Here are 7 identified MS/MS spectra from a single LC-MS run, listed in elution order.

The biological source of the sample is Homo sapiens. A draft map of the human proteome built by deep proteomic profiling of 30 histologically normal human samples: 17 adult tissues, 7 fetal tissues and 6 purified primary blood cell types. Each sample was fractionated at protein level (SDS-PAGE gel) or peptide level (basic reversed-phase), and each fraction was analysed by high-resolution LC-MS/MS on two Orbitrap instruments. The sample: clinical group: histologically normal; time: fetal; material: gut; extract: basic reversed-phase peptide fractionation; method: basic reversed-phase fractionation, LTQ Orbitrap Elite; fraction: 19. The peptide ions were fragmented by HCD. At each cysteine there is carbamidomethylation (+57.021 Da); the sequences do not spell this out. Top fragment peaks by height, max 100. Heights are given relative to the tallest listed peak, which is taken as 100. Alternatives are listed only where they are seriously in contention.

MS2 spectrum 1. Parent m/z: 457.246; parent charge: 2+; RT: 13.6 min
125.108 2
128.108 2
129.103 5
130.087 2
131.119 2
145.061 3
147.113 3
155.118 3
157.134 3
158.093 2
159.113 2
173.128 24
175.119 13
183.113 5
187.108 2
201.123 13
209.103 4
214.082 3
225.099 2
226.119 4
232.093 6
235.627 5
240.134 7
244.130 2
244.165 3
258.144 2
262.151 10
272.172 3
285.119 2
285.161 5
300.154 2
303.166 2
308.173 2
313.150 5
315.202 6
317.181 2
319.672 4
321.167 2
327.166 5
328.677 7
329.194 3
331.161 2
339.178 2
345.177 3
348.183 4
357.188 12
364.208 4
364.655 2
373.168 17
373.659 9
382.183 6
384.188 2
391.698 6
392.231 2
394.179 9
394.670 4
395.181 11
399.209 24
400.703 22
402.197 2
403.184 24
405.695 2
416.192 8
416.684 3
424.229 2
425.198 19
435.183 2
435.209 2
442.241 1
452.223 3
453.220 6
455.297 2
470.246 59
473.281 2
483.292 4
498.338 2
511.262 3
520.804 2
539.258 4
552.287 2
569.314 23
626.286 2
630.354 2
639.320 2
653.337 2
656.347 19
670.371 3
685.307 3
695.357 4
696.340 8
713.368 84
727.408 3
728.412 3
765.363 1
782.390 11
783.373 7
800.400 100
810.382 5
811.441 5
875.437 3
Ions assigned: SG internal at 145.061, y1-17 at 158.093, SV-28 internal at 159.113, a2 at 173.128, y1 at 175.119, b2-18 at 183.113, SV internal at 187.108, b2 at 201.123, AH internal at 209.103, SGS-18 internal at 214.082, HS internal at 225.099, GSV-18 internal at 226.119, SGS internal at 232.093, y4(2+) at 235.627, b3-18 at 240.134, GSV internal at 244.130, b3 at 258.144, y2 at 262.151, y5(2+) at 285.161, VAH internal at 308.173, a4 at 317.181, y6-18(2+) at 319.672, b4-18 at 327.166, y6(2+) at 328.677, SGSV internal at 331.161, b4 at 345.177, y7-18(2+) at 348.183, y7(2+) at 357.188, y3-17 at 382.183, y8-18(2+) at 391.698, y3 at 399.209, y8(2+) at 400.703, y4-17 at 453.220, y4 at 470.246, y5-17 at 552.287, y5 at 569.314, y6-17 at 639.320, y6 at 656.347, y7-18 at 695.357, y7-17 at 696.340, y7 at 713.368, y8-18 at 782.390, y8-17 at 783.373, y8 at 800.400
Interpretation: LSGSVAHSR
Estimated confidence: very strong
Alternatives: none
Backbone bonds with an ion: 8 of 8

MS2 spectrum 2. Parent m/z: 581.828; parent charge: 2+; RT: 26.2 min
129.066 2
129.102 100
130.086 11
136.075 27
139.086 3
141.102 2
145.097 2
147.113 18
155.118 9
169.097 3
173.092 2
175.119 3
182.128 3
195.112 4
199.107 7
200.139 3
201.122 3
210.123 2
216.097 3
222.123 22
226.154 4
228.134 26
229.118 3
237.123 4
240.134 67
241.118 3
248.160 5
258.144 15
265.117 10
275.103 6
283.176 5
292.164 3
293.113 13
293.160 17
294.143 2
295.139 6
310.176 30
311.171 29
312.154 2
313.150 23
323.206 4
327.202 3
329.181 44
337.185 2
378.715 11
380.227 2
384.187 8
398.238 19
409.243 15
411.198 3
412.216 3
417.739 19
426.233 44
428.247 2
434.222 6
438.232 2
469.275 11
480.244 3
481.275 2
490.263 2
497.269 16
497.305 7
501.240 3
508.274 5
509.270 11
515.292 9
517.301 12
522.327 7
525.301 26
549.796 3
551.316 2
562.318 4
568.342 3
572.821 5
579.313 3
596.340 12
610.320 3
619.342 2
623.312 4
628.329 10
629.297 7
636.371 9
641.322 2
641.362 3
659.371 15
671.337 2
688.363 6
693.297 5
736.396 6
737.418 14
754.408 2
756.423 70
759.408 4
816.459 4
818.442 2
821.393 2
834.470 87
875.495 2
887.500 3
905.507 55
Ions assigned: y1-18 at 129.102, y1-17 at 130.086, imm(Y) at 136.075, AP-28 internal at 141.102, y1 at 147.113, AP internal at 169.097, PT internal at 199.107, KA internal at 200.139, TN internal at 216.097, NI internal at 228.134, b2-18 at 240.134, b2-17 at 241.118, b2 at 258.144, y2-18 at 292.164, PTN-18 internal at 295.139, y2 at 310.176, b3-18 at 311.171, b3-17 at 312.154, PTN internal at 313.150, NIV internal at 327.202, b3 at 329.181, APTN internal at 384.187, a4 at 398.238, y3 at 409.243, y7(2+) at 417.739, b4 at 426.233, TNIV internal at 428.247, NIVY internal at 490.263, b5-18 at 509.270, y9(2+) at 517.301, y4 at 522.327, PTNIV internal at 525.301, p-18(2+) at 572.821, y5-17 at 619.342, b6-18 at 623.312, y5 at 636.371, b6 at 641.322, PTNIVY internal at 688.363, b7-18 at 736.396, y6 at 737.418, b7 at 754.408, y7-18 at 816.459, y7 at 834.470, y8-18 at 887.500, y8 at 905.507
Interpretation: EKAPTNIVYK
Estimated confidence: very strong
Alternatives: none
Backbone bonds with an ion: 9 of 9

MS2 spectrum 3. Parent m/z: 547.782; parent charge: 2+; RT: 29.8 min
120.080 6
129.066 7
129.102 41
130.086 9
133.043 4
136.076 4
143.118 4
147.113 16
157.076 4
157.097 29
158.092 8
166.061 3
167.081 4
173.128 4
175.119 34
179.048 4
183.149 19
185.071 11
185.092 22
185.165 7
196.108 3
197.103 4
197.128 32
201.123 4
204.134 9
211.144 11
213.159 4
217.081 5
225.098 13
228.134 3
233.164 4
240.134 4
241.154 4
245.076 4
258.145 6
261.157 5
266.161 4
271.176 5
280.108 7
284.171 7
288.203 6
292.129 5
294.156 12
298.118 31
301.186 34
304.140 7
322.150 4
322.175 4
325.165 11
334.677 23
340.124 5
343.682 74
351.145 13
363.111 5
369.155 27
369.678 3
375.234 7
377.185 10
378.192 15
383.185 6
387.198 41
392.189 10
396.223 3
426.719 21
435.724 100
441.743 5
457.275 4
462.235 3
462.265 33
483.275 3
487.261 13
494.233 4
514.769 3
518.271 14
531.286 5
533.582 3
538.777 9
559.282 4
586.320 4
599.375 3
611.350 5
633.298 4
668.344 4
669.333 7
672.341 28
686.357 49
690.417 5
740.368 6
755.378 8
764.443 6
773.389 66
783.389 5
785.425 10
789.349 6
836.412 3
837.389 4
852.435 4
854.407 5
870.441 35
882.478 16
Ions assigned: PS-28 internal at 157.097, y1-17 at 158.092, PS-18 internal at 167.081, SI-28 internal at 173.128, y1 at 175.119, IP-28 internal at 183.149, PS internal at 185.092, SH-28 internal at 197.103, a2 at 197.128, SI internal at 201.123, IP internal at 211.144, SH internal at 225.098, y2-17 at 271.176, y2 at 288.203, PSH-18 internal at 304.140, PSH internal at 322.150, b3 at 322.175, y6-18(2+) at 334.677, y6(2+) at 343.682, y3 at 375.234, y7-18(2+) at 378.192, y7(2+) at 387.198, y8-18(2+) at 426.719, y8(2+) at 435.724, y4 at 462.265, y5-18 at 531.286, p-18(2+) at 538.777, b6 at 633.298, y6-18 at 668.344, y6-17 at 669.333, y6 at 686.357, y7-18 at 755.378, y7 at 773.389, b8-18 at 789.349, y8-18 at 852.435, y8 at 870.441
Interpretation: [Gln->pyro-Glu]-QIPSHSSSIR
Estimated confidence: very strong
Alternatives: none
Backbone bonds with an ion: 7 of 9

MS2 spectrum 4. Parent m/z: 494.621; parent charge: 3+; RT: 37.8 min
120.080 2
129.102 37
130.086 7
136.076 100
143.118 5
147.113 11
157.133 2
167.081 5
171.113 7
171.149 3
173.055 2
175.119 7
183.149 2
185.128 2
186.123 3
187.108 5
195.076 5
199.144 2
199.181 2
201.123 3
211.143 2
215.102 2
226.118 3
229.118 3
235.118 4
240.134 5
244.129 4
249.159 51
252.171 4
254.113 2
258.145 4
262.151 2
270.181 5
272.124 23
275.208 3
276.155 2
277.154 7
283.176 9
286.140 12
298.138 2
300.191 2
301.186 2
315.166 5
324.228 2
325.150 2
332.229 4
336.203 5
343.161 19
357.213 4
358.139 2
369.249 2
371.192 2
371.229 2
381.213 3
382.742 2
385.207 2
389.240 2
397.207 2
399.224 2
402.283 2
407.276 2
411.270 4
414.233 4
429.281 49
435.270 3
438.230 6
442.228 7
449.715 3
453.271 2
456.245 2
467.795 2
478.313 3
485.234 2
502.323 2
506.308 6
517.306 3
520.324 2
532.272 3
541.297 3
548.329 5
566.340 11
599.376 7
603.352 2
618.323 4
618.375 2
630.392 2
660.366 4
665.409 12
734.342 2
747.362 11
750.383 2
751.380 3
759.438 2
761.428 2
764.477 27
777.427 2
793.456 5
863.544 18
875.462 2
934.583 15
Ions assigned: y1-18 at 129.102, y1-17 at 130.086, imm(Y) at 136.076, LG-28 internal at 143.118, y1 at 147.113, LG internal at 171.113, VV-28 internal at 171.149, GD internal at 173.055, GK internal at 186.123, DV-28 internal at 187.108, VV internal at 199.144, DV internal at 215.102, HP internal at 235.118, a2 at 249.159, VAV internal at 270.181, GDV internal at 272.124, y2 at 275.208, b2 at 277.154, PGK internal at 283.176, LGD internal at 286.140, y3 at 332.229, VVH internal at 336.203, GDVA internal at 343.161, VAVV internal at 369.249, y7(2+) at 382.742, LGDV internal at 385.207, y4-18 at 411.270, y4 at 429.281, VVVH internal at 435.270, y9(2+) at 467.795, y5 at 566.340, y12(2+) at 603.352, y6 at 665.409, y7 at 764.477, y8 at 863.544, y9 at 934.583
Interpretation: YLGDVAVVVHPGKK
Estimated confidence: very strong
Alternatives: none
Backbone bonds with an ion: 10 of 13

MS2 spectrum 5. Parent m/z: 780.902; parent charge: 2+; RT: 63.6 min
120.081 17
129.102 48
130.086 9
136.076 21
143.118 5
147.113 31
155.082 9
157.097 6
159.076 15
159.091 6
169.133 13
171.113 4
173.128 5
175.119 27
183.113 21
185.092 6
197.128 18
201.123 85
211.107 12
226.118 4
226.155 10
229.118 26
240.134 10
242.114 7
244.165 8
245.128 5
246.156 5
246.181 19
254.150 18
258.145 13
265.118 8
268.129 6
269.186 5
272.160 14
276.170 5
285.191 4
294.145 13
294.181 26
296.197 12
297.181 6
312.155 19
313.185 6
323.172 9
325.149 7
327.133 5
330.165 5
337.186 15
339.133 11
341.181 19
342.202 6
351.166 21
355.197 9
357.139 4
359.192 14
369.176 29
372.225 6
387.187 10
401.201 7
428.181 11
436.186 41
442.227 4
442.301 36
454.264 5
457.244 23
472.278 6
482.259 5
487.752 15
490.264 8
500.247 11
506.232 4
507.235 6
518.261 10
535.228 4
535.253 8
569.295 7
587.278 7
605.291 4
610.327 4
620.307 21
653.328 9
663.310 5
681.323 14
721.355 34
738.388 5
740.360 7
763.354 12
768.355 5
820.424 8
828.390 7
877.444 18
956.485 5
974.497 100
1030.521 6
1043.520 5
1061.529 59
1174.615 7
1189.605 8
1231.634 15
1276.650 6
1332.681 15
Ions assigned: imm(F) at 120.081, y1-18 at 129.102, y1-17 at 130.086, imm(Y) at 136.076, GL-28 internal at 143.118, y1 at 147.113, PG internal at 155.082, GV internal at 157.097, TG internal at 159.076, GL internal at 171.113, SP internal at 185.092, a2 at 201.123, b2-18 at 211.107, b2 at 229.118, VTG-18 internal at 240.134, SPG internal at 242.114, PGV internal at 254.150, VTG internal at 258.145, TY internal at 265.118, TGL internal at 272.160, y2-18 at 276.170, y2 at 294.181, b3-18 at 312.155, YY internal at 327.133, b3 at 330.165, SPGV internal at 341.181, GLSP internal at 355.197, a4 at 359.192, b4-18 at 369.176, b4 at 387.187, TYY internal at 428.181, y3 at 457.244, b5-18 at 482.259, y8(2+) at 487.752, PGVTY internal at 518.261, b6-18 at 569.295, y4 at 620.307, PGVTYY internal at 681.323, y5 at 721.355, y6 at 820.424, y7 at 877.444, y8-18 at 956.485, y8 at 974.497, y9-18 at 1043.520, y9 at 1061.529, y10 at 1174.615, y11 at 1231.634, y12 at 1332.681
Interpretation: EVTGLSPGVTYYFK
Estimated confidence: very strong
Alternatives: none
Backbone bonds with an ion: 12 of 13

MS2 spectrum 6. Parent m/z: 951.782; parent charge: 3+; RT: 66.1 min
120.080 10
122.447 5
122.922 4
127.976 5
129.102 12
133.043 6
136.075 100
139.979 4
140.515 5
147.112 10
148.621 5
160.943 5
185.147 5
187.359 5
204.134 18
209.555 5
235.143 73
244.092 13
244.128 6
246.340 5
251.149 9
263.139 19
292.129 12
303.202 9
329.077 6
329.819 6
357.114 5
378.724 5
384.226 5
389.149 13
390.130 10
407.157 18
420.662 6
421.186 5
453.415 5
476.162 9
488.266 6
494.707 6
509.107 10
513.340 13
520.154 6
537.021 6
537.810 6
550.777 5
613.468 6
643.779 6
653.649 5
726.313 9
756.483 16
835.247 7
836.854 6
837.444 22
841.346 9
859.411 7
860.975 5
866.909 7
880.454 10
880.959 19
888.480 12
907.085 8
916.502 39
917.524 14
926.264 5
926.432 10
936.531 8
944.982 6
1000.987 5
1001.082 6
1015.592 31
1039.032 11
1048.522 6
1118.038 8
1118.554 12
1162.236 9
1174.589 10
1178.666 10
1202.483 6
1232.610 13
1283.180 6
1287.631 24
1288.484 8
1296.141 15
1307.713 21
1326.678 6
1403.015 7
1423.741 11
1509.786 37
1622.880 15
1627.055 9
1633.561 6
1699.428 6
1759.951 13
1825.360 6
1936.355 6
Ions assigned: y1-18 at 129.102, imm(C(cam)) at 133.043, imm(Y) at 136.075, y1 at 147.112, y2 at 204.134, a2 at 235.143, b2 at 263.139, y3 at 303.202, DLC internal at 389.149, YQD internal at 407.157, CWE internal at 476.162, y5 at 513.340, y7 at 756.483, y15(2+) at 880.454, y15(2+)+i at 880.959, y8 at 916.502, y16(2+) at 944.982, y9 at 1015.592, y18(2+) at 1118.038
Interpretation: VYQDLCWEHLSDEYVCSRPLVGK
Estimated confidence: very strong
Alternatives: none
Backbone bonds with an ion: 11 of 22

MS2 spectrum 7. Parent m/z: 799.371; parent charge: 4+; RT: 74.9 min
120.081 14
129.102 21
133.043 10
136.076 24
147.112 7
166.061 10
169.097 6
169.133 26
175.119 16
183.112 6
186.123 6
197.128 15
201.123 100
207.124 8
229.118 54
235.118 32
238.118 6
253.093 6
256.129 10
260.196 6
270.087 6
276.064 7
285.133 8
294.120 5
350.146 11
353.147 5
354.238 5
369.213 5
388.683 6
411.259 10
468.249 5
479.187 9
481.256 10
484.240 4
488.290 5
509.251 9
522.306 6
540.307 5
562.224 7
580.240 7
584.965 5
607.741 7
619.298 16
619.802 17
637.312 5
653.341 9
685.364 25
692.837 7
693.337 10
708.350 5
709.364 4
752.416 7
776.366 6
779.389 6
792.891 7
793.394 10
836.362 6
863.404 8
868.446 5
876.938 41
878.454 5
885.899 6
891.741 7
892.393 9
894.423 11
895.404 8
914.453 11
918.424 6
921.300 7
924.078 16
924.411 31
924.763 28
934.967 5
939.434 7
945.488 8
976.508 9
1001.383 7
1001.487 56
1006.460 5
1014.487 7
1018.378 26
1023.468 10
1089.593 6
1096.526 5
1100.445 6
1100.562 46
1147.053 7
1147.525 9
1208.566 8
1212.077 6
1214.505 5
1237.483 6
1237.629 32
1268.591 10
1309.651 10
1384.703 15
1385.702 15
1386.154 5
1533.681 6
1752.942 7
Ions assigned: imm(F) at 120.081, imm(C(cam)) at 133.043, imm(Y) at 136.076, y1 at 175.119, a2 at 201.123, b2 at 229.118, PAS-18 internal at 238.118, PAS internal at 256.129, PHD internal at 350.146, PASL internal at 369.213, PHDE internal at 479.187, y4 at 522.306, PHDET internal at 580.240, y15(3+) at 584.965, y10(2+) at 619.298, y10(2+)+i at 619.802, PASLFH internal at 653.341, y5 at 685.364, y11(2+) at 692.837, y11(2+)+i at 693.337, y13(2+) at 792.891, y13(2+)+i at 793.394, y15(2+) at 876.938, b23(3+) at 891.741, y7 at 914.453, y23(3+) at 924.078, y23(3+)+i at 924.411, y8 at 1001.487, y17(2+) at 1014.487
Interpretation: VEPVPHDETYCDPASLFHVSNDYSFIR
Estimated confidence: strong
Alternatives: none
Backbone bonds with an ion: 12 of 26